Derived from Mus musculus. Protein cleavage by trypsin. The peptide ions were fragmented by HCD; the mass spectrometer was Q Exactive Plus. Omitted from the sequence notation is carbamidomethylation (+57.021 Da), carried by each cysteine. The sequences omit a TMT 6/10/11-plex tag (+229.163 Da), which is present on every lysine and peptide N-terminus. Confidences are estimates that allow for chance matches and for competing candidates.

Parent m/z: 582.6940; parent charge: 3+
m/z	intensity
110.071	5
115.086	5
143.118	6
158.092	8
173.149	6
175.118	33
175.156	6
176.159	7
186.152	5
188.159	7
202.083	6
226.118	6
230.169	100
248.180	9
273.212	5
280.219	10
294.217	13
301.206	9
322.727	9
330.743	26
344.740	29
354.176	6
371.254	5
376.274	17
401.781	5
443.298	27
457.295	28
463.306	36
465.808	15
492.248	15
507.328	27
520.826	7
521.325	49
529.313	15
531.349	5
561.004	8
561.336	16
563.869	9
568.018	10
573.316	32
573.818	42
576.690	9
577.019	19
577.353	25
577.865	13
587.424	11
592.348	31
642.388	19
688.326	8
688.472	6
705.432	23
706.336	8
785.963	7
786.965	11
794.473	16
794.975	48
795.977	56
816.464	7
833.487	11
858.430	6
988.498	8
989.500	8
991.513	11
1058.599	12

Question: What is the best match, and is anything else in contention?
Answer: {"KTPQQLESK": 0.99}

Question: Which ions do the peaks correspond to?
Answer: cleaved tag (230.169); b1^2+ (294.217); b2^2+ (344.740); internal-PQQ (354.176); y1 (376.274); b4^2+ (457.295); y2 (463.306); b5^2+ (521.325); precursor-H2O^3+ (576.690); precursor-NH3^3+ (577.019); precursor-NH3^3+ 13C (577.353); b6^2+ (577.865); b1 (587.424); y3 (592.348); b7^2+ (642.388); b2 (688.472); y4 (705.432); y5-NH3 (816.464); y5 (833.487); y7 (1058.599)

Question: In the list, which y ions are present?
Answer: y1, y2, y3, y4, y5 and y7.

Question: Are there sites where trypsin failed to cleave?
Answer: Yes: after K1 (1 in all).

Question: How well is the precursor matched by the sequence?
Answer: The mass error is -3.1 ppm, as the calculated m/z is 582.6958.

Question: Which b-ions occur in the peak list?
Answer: b1, b2, b4, b5, b6 and b7.